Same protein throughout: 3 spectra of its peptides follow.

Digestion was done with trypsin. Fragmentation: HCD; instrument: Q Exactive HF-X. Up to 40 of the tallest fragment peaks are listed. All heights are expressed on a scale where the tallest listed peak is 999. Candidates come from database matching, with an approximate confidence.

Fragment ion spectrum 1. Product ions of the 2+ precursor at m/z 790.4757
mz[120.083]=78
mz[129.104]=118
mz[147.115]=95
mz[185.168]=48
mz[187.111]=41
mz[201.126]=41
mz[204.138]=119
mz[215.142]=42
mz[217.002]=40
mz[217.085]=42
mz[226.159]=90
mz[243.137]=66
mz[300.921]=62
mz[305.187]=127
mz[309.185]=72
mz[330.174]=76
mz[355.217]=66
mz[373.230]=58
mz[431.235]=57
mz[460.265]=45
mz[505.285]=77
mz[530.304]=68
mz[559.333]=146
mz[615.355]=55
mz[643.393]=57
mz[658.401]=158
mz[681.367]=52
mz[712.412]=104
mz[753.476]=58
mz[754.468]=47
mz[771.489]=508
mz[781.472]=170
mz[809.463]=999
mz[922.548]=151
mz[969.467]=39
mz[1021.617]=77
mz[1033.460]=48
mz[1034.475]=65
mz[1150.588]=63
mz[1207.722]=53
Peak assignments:
m/z 120.083: imm. F
m/z 129.104: y1-H2O
m/z 147.115: y1
m/z 187.111: y2-NH3
m/z 201.126: internal VT
m/z 204.138: y2
m/z 226.159: b2
m/z 305.187: y3
m/z 355.217: b3-H2O
m/z 373.230: b3
m/z 431.235: internal PFSV
m/z 460.265: b4
m/z 505.285: internal PPPNV
m/z 530.304: internal PFSVV
m/z 559.333: b5
m/z 615.355: y6
m/z 643.393: internal PFSVVI
m/z 658.401: b6
m/z 712.412: y7
m/z 753.476: b7-H2O
m/z 754.468: b7-NH3
m/z 771.489: b7
m/z 781.472: parent-H2O²⁺
m/z 809.463: y8
m/z 922.548: y9
m/z 1021.617: y10
m/z 1207.722: y12
First choice: KPFSVVIPPPNVTGK (near certain)

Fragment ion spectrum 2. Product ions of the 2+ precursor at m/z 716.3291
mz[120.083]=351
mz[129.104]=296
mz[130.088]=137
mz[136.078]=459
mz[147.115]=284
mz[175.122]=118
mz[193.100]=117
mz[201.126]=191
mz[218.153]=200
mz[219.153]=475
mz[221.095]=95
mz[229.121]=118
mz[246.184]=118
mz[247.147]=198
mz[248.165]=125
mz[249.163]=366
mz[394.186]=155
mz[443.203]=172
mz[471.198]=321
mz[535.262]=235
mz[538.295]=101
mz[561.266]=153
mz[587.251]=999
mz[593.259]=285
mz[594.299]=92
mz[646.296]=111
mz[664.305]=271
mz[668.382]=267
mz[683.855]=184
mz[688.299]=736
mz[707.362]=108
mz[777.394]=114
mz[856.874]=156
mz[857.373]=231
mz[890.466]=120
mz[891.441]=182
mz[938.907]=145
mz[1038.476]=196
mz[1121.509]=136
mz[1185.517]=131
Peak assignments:
m/z 120.083: imm. F
m/z 129.104: y1-H2O
m/z 130.088: y1-NH3
m/z 147.115: y1
m/z 201.126: y2-NH3
m/z 218.153: y2
m/z 219.153: a2
m/z 247.147: b2
m/z 394.186: b3
m/z 535.262: y5
m/z 593.259: y10²⁺
m/z 646.296: y6-H2O
m/z 664.305: y6
m/z 777.394: y7
m/z 891.441: y8
m/z 1038.476: y9
m/z 1121.509: y10-CH4SO
m/z 1185.517: y10
First choice: FVM[Oxidation]M[Oxidation]NIEGMEAK (near certain)

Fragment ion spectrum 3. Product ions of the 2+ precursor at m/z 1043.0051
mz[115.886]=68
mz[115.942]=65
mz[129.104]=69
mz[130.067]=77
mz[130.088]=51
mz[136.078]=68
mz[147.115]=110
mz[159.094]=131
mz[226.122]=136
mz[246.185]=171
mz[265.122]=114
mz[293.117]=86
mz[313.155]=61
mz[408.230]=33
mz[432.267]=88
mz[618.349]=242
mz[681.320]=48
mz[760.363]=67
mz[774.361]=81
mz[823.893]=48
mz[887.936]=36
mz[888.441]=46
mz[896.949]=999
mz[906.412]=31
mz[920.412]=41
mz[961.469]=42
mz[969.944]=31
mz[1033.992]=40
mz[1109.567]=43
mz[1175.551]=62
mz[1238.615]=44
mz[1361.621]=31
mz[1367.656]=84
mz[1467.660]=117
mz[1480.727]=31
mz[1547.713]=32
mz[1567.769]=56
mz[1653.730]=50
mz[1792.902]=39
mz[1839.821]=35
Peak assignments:
m/z 129.104: y1-H2O
m/z 130.088: y1-NH3
m/z 136.078: imm. Y
m/z 147.115: y1
m/z 159.094: imm. W
m/z 226.122: internal PQ
m/z 246.185: y2
m/z 265.122: a2
m/z 293.117: b2
m/z 313.155: internal PQS
m/z 432.267: y3
m/z 618.349: y4
m/z 887.936: y14-H2O²⁺
m/z 888.441: y14-NH3²⁺
m/z 896.949: y14²⁺
m/z 920.412: b14²⁺
m/z 961.469: y15²⁺
m/z 969.944: b15²⁺
m/z 1033.992: parent-H2O²⁺
m/z 1109.567: y8
m/z 1238.615: y9
m/z 1367.656: y10
m/z 1467.660: b12
m/z 1480.727: y11
m/z 1567.769: y12
m/z 1653.730: b13
m/z 1792.902: y14
m/z 1839.821: b14
First choice: YEPQSIEEGRYDWWVK (near certain)

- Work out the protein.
  Valine--tRNA ligase (valS, A0A291C1F8, Brochothrix thermosphacta).

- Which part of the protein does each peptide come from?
  YEPQSIEEGRYDWWVK (12-27), KPFSVVIPPPNVTGK (40-54), FVMMNIEGMEAK (583-594).

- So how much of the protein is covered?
  Together they cover 43 out of 879 residues (5%).